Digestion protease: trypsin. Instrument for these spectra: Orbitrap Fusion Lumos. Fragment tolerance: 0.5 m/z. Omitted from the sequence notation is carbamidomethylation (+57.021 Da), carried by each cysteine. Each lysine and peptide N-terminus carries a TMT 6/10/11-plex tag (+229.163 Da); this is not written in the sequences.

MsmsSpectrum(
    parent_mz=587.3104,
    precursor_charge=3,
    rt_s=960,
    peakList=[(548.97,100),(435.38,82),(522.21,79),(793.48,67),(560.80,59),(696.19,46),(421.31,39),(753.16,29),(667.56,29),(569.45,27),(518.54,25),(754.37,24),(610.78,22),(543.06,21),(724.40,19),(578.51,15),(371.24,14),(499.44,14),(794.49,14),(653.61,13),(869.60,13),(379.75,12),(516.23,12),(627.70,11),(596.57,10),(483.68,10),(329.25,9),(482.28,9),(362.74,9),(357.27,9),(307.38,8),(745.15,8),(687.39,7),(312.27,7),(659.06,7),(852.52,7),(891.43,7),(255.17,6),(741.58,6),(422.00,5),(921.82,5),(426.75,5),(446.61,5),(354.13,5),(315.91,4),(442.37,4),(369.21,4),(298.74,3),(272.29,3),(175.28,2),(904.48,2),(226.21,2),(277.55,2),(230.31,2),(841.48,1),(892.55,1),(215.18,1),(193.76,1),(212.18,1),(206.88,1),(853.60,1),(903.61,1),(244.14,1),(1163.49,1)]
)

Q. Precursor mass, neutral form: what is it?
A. 1758.909 Da; that is (m/z − 1.00728) times 3.

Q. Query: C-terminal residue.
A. R (arginine).

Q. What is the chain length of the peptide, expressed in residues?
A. It has 13 residues.

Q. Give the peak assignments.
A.
m/z 175.28: y1
m/z 255.17: y2-NH3
m/z 272.29: y2
m/z 307.38: b3^2
m/z 312.27: y3-NH3
m/z 329.25: y3
m/z 371.24: b4^2
m/z 435.38: b5^2
m/z 442.37: y4
m/z 446.61: y8^2
m/z 499.44: y5 or b2
m/z 518.54: b7-H3PO4^2
m/z 596.57: b3-NH3
m/z 667.56: b10-H3PO4^2
m/z 696.19: b11-H3PO4^2
m/z 741.58: b4
m/z 793.48: b12^2
m/z 852.52: b5-NH3
m/z 853.60: b5-NH3 isotope
m/z 869.60: b5
m/z 891.43: y8
m/z 892.55: y8 isotope

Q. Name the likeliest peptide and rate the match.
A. RLNQQPS[Phospho]QGLGPR (confident)

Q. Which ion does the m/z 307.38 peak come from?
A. The peak at m/z 307.38 belongs to b3^2, i.e. the first 3 residues (RLN), charge 2+.